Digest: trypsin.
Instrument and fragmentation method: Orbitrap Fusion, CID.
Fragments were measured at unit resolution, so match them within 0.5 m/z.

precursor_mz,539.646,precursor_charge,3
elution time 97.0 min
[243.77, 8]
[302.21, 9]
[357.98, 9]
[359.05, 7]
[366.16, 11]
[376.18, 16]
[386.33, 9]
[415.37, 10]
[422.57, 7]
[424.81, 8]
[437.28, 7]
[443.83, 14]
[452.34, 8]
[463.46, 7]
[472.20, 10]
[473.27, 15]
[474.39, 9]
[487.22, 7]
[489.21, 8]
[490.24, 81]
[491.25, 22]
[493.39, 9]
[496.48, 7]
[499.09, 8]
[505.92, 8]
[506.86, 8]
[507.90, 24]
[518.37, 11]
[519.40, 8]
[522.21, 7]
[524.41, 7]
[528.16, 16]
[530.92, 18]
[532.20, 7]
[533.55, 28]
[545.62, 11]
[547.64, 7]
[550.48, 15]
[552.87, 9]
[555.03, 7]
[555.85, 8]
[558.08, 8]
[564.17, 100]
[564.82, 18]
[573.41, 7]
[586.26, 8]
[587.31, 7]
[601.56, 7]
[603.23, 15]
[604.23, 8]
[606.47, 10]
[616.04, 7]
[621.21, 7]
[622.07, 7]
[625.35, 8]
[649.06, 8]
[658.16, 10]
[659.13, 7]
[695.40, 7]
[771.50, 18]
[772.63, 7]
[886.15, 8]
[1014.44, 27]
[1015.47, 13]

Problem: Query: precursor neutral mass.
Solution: 1615.916 Da, from (m/z − 1.00728) × 3.

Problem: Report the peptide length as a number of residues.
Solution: Length: 12 residues.

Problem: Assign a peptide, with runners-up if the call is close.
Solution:
1) LM[Oxidation]NVAINELNIK[TMT6plex] | probable

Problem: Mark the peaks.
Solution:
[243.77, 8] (?)
[302.21, 9] (y3^2)
[357.98, 9] (?)
[359.05, 7] (?)
[366.16, 11] (?)
[376.18, 16] (y1)
[386.33, 9] (?)
[415.37, 10] (?)
[422.57, 7] (?)
[424.81, 8] (?)
[437.28, 7] (?)
[443.83, 14] (?)
[452.34, 8] (?)
[463.46, 7] (?)
[472.20, 10] (?)
[473.27, 15] (?)
[474.39, 9] (?)
[487.22, 7] (?)
[489.21, 8] (y2)
[490.24, 81] (?)
[491.25, 22] (?)
[493.39, 9] (?)
[496.48, 7] (?)
[499.09, 8] (?)
[505.92, 8] (?)
[506.86, 8] (?)
[507.90, 24] (b9^2)
[518.37, 11] (?)
[519.40, 8] (?)
[522.21, 7] (?)
[524.41, 7] (?)
[528.16, 16] (?)
[530.92, 18] (?)
[532.20, 7] (?)
[533.55, 28] (?)
[545.62, 11] (?)
[547.64, 7] (?)
[550.48, 15] (?)
[552.87, 9] (?)
[555.03, 7] (?)
[555.85, 8] (b10-H2O^2)
[558.08, 8] (?)
[564.17, 100] (?)
[564.82, 18] (b10^2)
[573.41, 7] (?)
[586.26, 8] (y3-NH3)
[587.31, 7] (?)
[601.56, 7] (?)
[603.23, 15] (y3)
[604.23, 8] (?)
[606.47, 10] (?)
[616.04, 7] (?)
[621.21, 7] (b11^2)
[622.07, 7] (y9^2)
[625.35, 8] (?)
[649.06, 8] (?)
[658.16, 10] (b6)
[659.13, 7] (?)
[695.40, 7] (?)
[771.50, 18] (?)
[772.63, 7] (?)
[886.15, 8] (?)
[1014.44, 27] (b9)
[1015.47, 13] (b9 13C)

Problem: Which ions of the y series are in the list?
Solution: y1, y2, y3 and y9.